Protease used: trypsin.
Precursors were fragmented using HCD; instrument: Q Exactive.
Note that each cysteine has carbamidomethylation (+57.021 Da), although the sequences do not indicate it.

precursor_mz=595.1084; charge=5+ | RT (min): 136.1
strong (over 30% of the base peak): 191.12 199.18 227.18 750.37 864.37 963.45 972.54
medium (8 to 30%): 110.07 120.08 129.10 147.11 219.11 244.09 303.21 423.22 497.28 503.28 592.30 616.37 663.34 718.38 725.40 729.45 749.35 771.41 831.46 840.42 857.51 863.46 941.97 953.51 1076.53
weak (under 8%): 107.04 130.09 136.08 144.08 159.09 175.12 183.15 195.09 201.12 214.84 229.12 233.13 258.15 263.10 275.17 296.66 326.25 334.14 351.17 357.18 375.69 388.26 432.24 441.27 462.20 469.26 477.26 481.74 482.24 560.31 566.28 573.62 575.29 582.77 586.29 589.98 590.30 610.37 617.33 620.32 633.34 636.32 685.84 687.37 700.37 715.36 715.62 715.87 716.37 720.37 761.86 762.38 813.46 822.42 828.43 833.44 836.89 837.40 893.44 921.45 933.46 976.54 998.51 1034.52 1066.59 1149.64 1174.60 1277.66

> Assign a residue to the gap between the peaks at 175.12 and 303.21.
The step is 128.09; lysine (K) has residue mass 128.09 and matches it.

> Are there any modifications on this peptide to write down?
No, there is none to report.

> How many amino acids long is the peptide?
28 residues long.

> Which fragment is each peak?
175.12 y1; 303.21 y2; 592.30 y5; 296.66 y5++; 663.34 y6; 750.37 y7; 375.69 y7++; 863.46 y8; 432.24 y8++; 976.54 y9; 771.41 y14++; 560.31 y15+++; 953.51 y27+++; 620.32 b7; 833.44 b9; 481.74 b10++; 715.87 b14++; 893.44 b17++; 941.97 b18++; 998.51 b19++; 1277.66 b25++; 423.22 y8-H2O++; 258.15 b6-H2O++; 933.46 b18-NH3++; 183.15 a2; 357.18 internal NEL; 469.26 internal LAFH; 566.28 internal PEEPI; 110.07 immonium H; 120.08 immonium F; 482.24 b10++ isotope

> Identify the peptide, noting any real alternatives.
1) LPGHAGSVNELAFHPEEPIILSASSDKR [almost certain]
Further peaks fit a co-eluting peptide: AFDQLLDLQK, 2+, precursor 595.82. Ions: 147.11 y1; 219.11 b2; 275.17 y2; 334.14 b3; 388.26 y3; 462.20 b4; 503.28 y4; 616.37 y5; 729.45 y6; 857.51 y7; 972.54 y8